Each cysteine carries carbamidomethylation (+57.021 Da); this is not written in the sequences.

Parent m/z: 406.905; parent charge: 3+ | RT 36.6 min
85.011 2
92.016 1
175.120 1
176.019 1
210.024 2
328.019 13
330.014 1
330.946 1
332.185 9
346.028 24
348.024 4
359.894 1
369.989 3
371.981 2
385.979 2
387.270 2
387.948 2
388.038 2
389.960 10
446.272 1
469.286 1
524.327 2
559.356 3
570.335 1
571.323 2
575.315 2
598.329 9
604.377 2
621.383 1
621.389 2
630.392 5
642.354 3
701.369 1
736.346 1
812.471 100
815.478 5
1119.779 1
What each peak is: 598.329: b6, 524.327: y4, 387.270: y3, 469.286: b5, 570.335: a6, 621.383: y5, 175.120: y1
Putative IDs:
1) RLAAGEPHVIR, 0.90
Intensity explained: 8% | Bonds covered: 5 of 10 | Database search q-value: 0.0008 | Protein: Glutamate--tRNA ligase (gltX, Q3KF35) | Measured neutral mass: 1217.693 Da

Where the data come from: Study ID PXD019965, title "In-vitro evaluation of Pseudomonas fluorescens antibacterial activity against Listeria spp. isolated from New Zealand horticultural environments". The analysed material came from Pseudomonas fluorescens. Recorded for this sample: material: cells; medium: BHI broth; time: 24 h growth; extract: whole-cell lysate, tryptic digest. The peptides come from proteins digested with trypsin. The peptides were measured on TripleTOF 6600.